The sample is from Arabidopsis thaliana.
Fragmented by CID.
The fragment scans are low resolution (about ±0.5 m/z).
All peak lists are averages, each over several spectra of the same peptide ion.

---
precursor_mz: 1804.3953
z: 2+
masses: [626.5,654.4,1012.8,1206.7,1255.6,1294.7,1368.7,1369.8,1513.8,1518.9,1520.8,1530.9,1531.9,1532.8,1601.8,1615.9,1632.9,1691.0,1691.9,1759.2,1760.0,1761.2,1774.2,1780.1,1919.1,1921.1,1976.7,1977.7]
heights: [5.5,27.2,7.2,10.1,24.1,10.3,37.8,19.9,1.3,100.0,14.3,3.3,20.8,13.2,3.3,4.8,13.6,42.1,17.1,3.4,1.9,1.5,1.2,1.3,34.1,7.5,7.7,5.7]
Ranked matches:
1) (+304.21)-DAYPFDEIIYC(+57.02)NIGNPQSLGQQPITFFR, probable, 90%
Mods: an iTRAQ 8-plex tag on the N-terminus and carbamidomethylation on C11
Elemental formula: C158[13C]7H243N40[15N]O48S
Explained intensity: 71%
Protein's organism: Arabidopsis thaliana
Fragment assignments:
1518.9  y13
1368.7  b9
1919.1  b13
654.4  b3
1255.6  b8
1531.9  b10
1369.8  b9 13C
1632.9  y14
1532.8  b10 13C
1206.7  y10
626.5  a3
1615.9  y14-NH3
1513.8  b10-H2O